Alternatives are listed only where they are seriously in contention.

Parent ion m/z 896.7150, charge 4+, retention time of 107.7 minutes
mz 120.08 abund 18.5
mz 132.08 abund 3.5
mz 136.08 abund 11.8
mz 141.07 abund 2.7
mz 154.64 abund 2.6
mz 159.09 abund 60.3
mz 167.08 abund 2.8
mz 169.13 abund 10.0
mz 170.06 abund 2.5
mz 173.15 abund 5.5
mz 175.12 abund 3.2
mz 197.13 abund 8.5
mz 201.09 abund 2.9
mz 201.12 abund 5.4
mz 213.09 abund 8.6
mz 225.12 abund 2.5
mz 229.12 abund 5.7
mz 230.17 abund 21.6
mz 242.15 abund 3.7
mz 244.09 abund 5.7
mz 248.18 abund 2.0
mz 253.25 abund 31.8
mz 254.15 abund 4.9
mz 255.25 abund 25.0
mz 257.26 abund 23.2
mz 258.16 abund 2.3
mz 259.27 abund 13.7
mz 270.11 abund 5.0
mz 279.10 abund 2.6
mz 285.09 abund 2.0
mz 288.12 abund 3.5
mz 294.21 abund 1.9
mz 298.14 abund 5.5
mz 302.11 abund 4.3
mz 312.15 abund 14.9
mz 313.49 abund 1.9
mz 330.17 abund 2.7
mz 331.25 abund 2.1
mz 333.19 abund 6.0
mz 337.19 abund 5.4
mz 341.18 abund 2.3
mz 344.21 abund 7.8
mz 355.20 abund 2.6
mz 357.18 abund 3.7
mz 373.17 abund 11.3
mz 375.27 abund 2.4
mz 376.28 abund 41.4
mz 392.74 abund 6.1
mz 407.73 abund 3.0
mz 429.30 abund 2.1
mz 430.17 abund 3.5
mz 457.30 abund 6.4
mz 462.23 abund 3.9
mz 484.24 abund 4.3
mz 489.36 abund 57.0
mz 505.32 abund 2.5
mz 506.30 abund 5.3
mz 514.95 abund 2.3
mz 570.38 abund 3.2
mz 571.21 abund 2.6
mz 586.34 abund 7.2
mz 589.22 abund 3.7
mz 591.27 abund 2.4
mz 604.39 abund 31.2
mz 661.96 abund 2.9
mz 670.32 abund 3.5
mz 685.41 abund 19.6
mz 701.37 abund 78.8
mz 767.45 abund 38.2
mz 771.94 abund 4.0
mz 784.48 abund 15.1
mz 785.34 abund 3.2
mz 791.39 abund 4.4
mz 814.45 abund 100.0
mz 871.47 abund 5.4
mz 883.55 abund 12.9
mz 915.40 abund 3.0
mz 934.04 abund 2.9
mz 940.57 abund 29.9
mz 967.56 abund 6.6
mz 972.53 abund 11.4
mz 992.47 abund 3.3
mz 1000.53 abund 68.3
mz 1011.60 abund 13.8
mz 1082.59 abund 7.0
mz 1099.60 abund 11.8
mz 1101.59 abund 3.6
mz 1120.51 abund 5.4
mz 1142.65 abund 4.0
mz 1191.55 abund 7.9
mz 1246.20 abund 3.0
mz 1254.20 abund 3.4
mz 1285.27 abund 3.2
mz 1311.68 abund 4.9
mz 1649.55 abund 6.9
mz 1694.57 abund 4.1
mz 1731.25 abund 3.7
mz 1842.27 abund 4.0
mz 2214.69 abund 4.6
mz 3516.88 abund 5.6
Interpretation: (tmt)-NLEDLWVETFPVGTEWDQLDSLYDIK(tmt)
Confidence: 0.99
Mods: a TMT 6/10/11-plex tag on the N-terminus and a TMT 6/10/11-plex tag on K26
Monoisotopic mass: 3582.8176 Da
Mass error: +3.7 ppm
Intensity explained: 64%
Bonds covered: 13 of 25
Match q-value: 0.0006
From protein: Variant 2, Protein HEAT INTOLERANT 4 (KIW84_071397, A0A9D4ZTM2)
Protein positions: 64-89
Protein's organism: Pisum sativum
Stretches of unproven order: E8-L19, S21-L22
Annotated peaks:
* 814.45 = b5
* 701.37 = b4
* 1000.53 = b6
* 159.09 = immonium W
* 489.36 = y2
* 376.28 = y1
* 767.45 = y4
* 604.39 = y3
* 230.17 = intact tag
* 120.08 = immonium F
* 312.15 = internal VET-H2O
* 1099.60 = b7
* 136.08 = immonium Y
* 972.53 = a6
* 169.13 = internal PV-CO
* 197.13 = internal PV
* 344.21 = b1
* 586.34 = b3
* 1082.59 = y7
* 967.56 = y6
* 457.30 = b2
* 229.12 = internal DL
* 244.09 = internal DQ
* 201.12 = internal SL
* 270.11 = internal GTE-H2O
* 1311.68 = b9-H2O
* 254.15 = internal PVG
* 484.24 = internal PVGTE
* 302.11 = internal WD
* 242.15 = internal QL
* 357.18 = internal DQL
* 670.32 = internal PVGTEW
* 288.12 = internal GTE
* 430.17 = internal WDQ
* 330.17 = internal VET
* 355.20 = internal PVGT
* 279.10 = internal YD
* 429.30 = a2
Likely interfering peptide: (tmt)-QIVDVVGAMLQIAEAESLEEGTR, 3+, precursor 896.48. Ions: y1 175.12, y3 333.19, y4 462.23, b3 570.38, y5 591.27, b4 685.41, b5 784.48, y7 791.39, b6 883.55, b7 940.57, b8 1011.60, y10 1120.51, b9 1142.65, y11 1191.55

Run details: Sample organism: Lathyrus oleraceus subsp. oleraceus. The sample: material: seed protein isolate. The proteins were cleaved with trypsin. Instrument for these spectra: Q Exactive.